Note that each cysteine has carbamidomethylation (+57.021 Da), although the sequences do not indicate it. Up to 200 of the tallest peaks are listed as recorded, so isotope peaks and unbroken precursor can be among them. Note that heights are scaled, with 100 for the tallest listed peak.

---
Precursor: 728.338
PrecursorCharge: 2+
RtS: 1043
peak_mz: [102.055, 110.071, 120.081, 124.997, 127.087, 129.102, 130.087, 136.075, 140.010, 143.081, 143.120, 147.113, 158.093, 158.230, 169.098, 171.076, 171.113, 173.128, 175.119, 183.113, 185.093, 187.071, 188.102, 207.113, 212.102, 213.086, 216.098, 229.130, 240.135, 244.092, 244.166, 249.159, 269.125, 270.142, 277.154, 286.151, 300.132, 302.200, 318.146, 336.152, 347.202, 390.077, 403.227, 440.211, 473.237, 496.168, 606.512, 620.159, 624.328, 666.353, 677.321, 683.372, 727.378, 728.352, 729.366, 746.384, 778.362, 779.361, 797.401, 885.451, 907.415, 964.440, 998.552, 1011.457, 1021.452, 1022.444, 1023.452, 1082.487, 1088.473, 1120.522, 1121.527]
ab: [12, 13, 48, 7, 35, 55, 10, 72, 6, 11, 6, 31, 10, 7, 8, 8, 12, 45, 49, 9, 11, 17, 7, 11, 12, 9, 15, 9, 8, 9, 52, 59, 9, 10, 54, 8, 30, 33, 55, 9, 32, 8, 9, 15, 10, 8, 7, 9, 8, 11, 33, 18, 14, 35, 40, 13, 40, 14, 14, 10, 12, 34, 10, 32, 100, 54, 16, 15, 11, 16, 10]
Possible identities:
1. FSTVGGETGSADTAR (99%)
Modifications: none
Calculated mass: 1454.6638 Da
Cleavages seen: 8 of 14
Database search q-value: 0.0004
Source protein: Catalase (PTTT1_LOCUS50403, A0A8J9X883)
Protein's organism: Phaeodactylum tricornutum
Measured neutral mass: 1454.661 Da
Order not shown by the fragments: F1-T3, G9-D12, T13-A14
Ion assignments: 175.12 y1, 347.20 y3, 677.32 y7, 778.36 y8, 907.42 y9, 964.44 y10, 1021.45 y11, 1120.52 y12, 336.15 b3, 158.09 y1-NH3, 229.13 y2-NH3, 318.15 b3-H2O, 207.11 a2, 216.10 GSA internal, 244.09 GGE internal, 102.06 E immonium, 120.08 F immonium, 779.36 y8 M+1, 1121.53 y12 M+1

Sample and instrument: Sample: Phaeodactylum tricornutum. Recorded for this sample: strain: Pt1 CCMP2561; material: cells; time: 7 days. Protease for the digest: trypsin. Spectra were acquired by HCD fragmentation; the instrument was Q Exactive HF.